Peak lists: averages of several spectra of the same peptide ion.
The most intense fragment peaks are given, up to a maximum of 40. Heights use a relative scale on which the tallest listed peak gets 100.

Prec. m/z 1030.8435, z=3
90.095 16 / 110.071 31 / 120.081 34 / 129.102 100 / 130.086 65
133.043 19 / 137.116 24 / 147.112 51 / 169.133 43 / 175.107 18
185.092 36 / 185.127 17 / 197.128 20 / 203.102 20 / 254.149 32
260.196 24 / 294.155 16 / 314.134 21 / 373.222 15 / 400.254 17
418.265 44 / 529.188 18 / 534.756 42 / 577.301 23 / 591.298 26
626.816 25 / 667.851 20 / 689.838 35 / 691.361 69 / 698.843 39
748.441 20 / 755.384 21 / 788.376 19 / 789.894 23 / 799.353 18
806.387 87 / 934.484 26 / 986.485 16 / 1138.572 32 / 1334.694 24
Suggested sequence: TTESQVHRELASGLSC[Carbamidomethyl]PVGFKN[Deamidated]GTDGTIK
Probability: 0.99
PTMs: carbamidomethylation on C16 and deamidation on N22; Chemical formula: C130H212N38O47S; Calculated mass: 3089.5088 Da; Intensity explained: 87%; Cleavages seen: 14 of 28; Protein match: Phospho-2-dehydro-3-deoxyheptonate aldolase, Phe-sensitive (aroG, P0AB91); Location: 166-194; Organism: Escherichia coli
Ion assignments: 147.112 y1; 260.196 y2; 418.265 y4; 691.361 y7; 806.387 y8; 934.484 y9; 1138.572 y11; 1334.694 y13; 667.851 y13++; 203.102 b2; 534.756 b9++; 591.298 b10++; 626.816 b11++; 698.843 b13++; 755.384 b14++; 129.102 y1-H2O; 130.086 y1-NH3; 400.254 y4-H2O; 788.376 y8-H2O; 185.092 b2-H2O; 314.134 b3-H2O; 689.838 b13-H2O++; 789.894 b15-H2O++; 175.107 a2; 169.133 internal PV-CO; 185.127 internal LA; 197.128 internal PV; 254.149 internal PVG; 110.071 immonium H; 120.081 immonium F; 133.043 immonium C(cam)

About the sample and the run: The biological source of the sample is Escherichia coli. Fragmentation used: HCD.